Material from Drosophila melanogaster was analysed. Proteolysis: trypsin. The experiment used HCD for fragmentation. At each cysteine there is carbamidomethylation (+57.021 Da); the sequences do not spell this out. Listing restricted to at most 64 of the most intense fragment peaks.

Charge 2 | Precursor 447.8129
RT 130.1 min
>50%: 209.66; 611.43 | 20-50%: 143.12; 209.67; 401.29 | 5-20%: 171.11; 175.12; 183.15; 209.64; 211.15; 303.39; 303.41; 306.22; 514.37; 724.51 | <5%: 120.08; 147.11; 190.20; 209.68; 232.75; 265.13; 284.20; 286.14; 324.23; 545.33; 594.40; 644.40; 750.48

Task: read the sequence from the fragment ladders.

Converting the precursor at m/z 447.8129 (2+) to neutral mass gives 893.611 Da.

y series read C-terminus first; origin at water plus a proton (19.018):
y1 175.12: +156.10 = R
y3 401.29: +226.17 = possibly L/I + L/I
y4 514.37: +113.08 = L/I
y5 611.43: +97.06 = P
y6 724.51: +113.08 = L/I
The last y ion falls 170.11 short of MH+, which corresponds to a gap that may be A + V, or G + L/I (this step gives no order)

b ions: N-terminus first, starting mass one proton (1.007):
b2 171.11: +170.10 = a gap that may be A + V, or G + L/I (this step gives no order)
b3 284.20: +113.09 = L/I

That gives <gap 170.10>LPL<gap 226.17>R; these steps do not settle the rest. Each L may be isoleucine.

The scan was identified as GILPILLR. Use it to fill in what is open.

The gap of 170.10 is GI, calculated 170.106.
The gap of 226.17 is LL, calculated 226.168.
The whole peptide comes to 893.606 Da, against 893.611 measured.

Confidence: 0.99
Marked peaks:
- a2+, 143.12
- b2+, 171.11
- y1+, 175.12
- int. LP-CO, 183.15
- int. LP, 211.15
- b3+, 284.20
- y5++, 306.22
- int. ILP, 324.23
- y3+, 401.29
- y4+, 514.37
- y5-NH3+, 594.40
- y5+, 611.43
- y6+, 724.51